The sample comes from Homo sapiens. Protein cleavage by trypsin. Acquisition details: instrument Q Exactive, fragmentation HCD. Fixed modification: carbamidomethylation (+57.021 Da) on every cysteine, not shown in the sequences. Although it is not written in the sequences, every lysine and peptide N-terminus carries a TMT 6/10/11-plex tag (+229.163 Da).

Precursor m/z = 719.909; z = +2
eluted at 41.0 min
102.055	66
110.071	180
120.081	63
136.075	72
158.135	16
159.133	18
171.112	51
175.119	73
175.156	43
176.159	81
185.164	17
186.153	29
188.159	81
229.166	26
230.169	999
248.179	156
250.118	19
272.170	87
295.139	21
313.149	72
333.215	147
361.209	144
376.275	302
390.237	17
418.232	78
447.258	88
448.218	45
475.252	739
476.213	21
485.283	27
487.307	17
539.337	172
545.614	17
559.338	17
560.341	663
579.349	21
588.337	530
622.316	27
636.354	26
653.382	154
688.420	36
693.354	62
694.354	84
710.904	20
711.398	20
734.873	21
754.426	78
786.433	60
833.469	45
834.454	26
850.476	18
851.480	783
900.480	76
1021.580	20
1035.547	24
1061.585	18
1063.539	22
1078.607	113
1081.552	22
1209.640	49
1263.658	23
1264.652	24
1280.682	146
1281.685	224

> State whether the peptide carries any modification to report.
None.

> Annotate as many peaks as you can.
  376.275 y1 +K
  539.337 y2 +Y
  653.382 y3 +N
  754.426 y4 +T
  851.480 y5 +P
  1021.580 y7 +GI
  1078.607 y8 +G
  361.209 b1 +M
  418.232 b2 +G
  475.252 b3 +G
  588.337 b4 +I
  786.433 b6 +PT
  900.480 b7 +N
  1063.539 b8 +Y
  636.354 y3-NH3
  833.469 y5-H2O
  834.454 y5-NH3
  1061.585 y8-NH3
  333.215 a1
  390.237 a2
  447.258 a3
  560.341 a4
  1035.547 a8
  710.904 precursor-H2O 2+
  711.398 precursor-NH3 2+
  171.112 GI internal
  295.139 PTN-H2O internal
  313.149 PTN internal
  476.213 PTNY internal
  136.075 Imm-Y
  230.169 cleaved tag

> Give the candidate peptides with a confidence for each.
MGGIPTNYK [0.99]